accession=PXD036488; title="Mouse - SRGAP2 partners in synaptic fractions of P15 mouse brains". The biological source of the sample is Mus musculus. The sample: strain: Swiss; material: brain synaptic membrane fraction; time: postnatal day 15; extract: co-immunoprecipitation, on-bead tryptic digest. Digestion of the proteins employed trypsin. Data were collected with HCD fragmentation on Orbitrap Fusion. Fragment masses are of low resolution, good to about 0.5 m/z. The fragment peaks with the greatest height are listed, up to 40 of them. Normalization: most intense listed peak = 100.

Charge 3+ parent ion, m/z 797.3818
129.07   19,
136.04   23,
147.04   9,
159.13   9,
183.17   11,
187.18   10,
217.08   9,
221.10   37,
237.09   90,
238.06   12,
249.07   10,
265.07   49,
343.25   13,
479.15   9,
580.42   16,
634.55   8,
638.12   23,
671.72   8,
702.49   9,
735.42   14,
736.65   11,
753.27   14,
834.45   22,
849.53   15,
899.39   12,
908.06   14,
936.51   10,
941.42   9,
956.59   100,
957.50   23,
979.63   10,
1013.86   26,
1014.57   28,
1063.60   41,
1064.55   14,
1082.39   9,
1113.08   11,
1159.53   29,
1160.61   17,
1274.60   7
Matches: {"TYVDPFTYEDPNQAVREFAK": "good, 90%"}
Modified residues: none
Theoretical neutral mass: 2389.1226 Da
Error: +0.4 ppm
Matched intensity: 62%
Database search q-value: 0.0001
From protein: Ephrin type-A receptor 4 (Epha4, Q03137)
Location: 595-614
Organism: Mus musculus
Measured neutral mass: 2389.124 Da
Order not fixed by the main ion series: T1-Y2, V3-D4, T7-Y8, P11-A19
Peak assignments: 147.04 [y1] | 1159.53 [y10] | 580.42 [y10(2+)] | 1274.60 [y11] | 702.49 [y12(2+)] | 834.45 [y14(2+)] | 908.06 [y15(2+)] | 956.59 [y16(2+)] | 1063.60 [y18(2+)] | 265.07 [b2] | 479.15 [b4] | 129.07 [y1-18] | 237.09 [a2] | 638.12 [y11(2+) or y16(3+)] | 1013.86 [b17(2+) or y17(2+)] | 136.04 [Y immonium] | 1160.61 [y10 isotope]